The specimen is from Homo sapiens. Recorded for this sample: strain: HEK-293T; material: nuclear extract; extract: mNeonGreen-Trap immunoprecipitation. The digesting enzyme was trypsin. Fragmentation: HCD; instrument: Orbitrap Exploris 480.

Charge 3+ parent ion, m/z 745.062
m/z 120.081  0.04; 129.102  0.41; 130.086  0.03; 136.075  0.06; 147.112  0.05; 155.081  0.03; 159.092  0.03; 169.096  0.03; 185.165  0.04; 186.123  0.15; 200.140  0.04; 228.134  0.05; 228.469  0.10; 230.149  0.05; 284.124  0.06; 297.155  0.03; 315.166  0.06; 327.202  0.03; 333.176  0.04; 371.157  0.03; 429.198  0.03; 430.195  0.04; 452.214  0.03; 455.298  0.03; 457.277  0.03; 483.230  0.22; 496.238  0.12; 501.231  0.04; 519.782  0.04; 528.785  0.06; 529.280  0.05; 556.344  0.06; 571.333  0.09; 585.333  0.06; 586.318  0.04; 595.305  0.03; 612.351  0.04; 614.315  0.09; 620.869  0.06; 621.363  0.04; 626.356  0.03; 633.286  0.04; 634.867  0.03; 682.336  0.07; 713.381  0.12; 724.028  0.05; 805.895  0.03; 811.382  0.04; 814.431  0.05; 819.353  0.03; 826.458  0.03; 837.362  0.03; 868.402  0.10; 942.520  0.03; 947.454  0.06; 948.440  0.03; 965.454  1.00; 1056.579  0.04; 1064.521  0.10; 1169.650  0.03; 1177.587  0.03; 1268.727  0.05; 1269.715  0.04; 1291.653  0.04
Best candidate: GKEDALVTKNLVPGESVYGEK
Probability correct: 0.99
Next best: nothing close
Modifications: none; Elemental formula: C98H161N25O34; Explained intensity: 83%; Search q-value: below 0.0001; Stretches of unproven order: G1-K2, G19-E20
Peak identities: 129.102 [y(1)-H2O], 130.086 [y(1)-NH3], 136.075 [immonium Y], 147.112 [y(1)], 155.081 [int PG], 169.096 [b(2)-NH3], 186.123 [b(2)], 200.140 [int NL-CO], 228.134 [int NL], 230.149 [int TK], 284.124 [int PGE], 297.155 [b(3)-H2O], 315.166 [b(3)], 327.202 [int NLV], 333.176 [y(3)], 371.157 [int PGES], 429.198 [int EDAL], 430.195 [b(4)], 455.298 [int KNLV], 457.277 [int TKNL], 483.230 [y(9) 2+], 496.238 [y(4)], 501.231 [b(5)], 519.782 [b(10)-H2O 2+], 528.785 [b(10) 2+], 585.333 [b(11) 2+], 586.318 [a(6)], 595.305 [y(5)], 614.315 [b(6)], 626.356 [b(12)-NH3 2+], 633.286 [int PGESVY], 634.867 [b(12) 2+], 682.336 [y(6)], 713.381 [b(7)], 811.382 [y(7)], 814.431 [b(8)], 868.402 [y(8)], 942.520 [b(9)], 947.454 [y(9)-H2O], 948.440 [y(9)-NH3], 965.454 [y(9)], 1056.579 [b(10)], 1064.521 [y(10)], 1169.650 [b(11)], 1177.587 [y(11)], 1268.727 [b(12)], 1291.653 [y(12)]